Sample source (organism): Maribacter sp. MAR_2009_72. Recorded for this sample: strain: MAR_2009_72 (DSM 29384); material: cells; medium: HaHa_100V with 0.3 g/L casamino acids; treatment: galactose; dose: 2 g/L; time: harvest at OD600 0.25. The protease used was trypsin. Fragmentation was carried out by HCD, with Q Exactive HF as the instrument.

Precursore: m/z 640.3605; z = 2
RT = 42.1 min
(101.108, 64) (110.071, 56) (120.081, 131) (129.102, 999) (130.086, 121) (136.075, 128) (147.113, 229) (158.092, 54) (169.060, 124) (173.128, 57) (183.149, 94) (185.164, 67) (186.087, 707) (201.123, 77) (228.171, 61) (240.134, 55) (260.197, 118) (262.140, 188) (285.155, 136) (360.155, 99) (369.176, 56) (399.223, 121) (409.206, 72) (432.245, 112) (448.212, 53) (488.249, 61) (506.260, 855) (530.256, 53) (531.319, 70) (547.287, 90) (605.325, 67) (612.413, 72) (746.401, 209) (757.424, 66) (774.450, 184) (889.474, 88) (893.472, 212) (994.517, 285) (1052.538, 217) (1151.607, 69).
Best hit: KVYGNLVPFDK
Certainty: 90%
PTMs: none
Chemical formula: C61H94N14O16
Calculated monoisotopic mass: 1278.6972 Da
Precursor mass error: +7.2 ppm
Bond coverage: 8 of 10
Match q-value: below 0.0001
Protein: DUF2911 domain-containing protein (SAMN05192545_1618, A0ABY0UEU1)
Residues the ladder does not order: G4-L6
Peak labels:
(101.108, 64)(a1) (110.071, 56)(n/a) (120.081, 131)(imm(F)) (129.102, 999)(y1-18) (130.086, 121)(y1-17) (136.075, 128)(imm(Y)) (147.113, 229)(y1) (158.092, 54)(n/a) (169.060, 124)(n/a) (173.128, 57)(n/a) (183.149, 94)(n/a) (185.164, 67)(n/a) (186.087, 707)(n/a) (201.123, 77)(n/a) (228.171, 61)(b2) (240.134, 55)(n/a) (260.197, 118)(n/a) (262.140, 188)(y2) (285.155, 136)(int. GNL) (360.155, 99)(int. PFD) (369.176, 56)(n/a) (399.223, 121)(n/a) (409.206, 72)(y3) (432.245, 112)(n/a) (448.212, 53)(n/a) (488.249, 61)(y4-18) (506.260, 855)(y4) (530.256, 53)(n/a) (531.319, 70)(n/a) (547.287, 90)(n/a) (605.325, 67)(y5) (612.413, 72)(n/a) (746.401, 209)(n/a) (757.424, 66)(b7-17) (774.450, 184)(b7) (889.474, 88)(y8) (893.472, 212)(n/a) (994.517, 285)(n/a) (1052.538, 217)(y9) (1151.607, 69)(y10).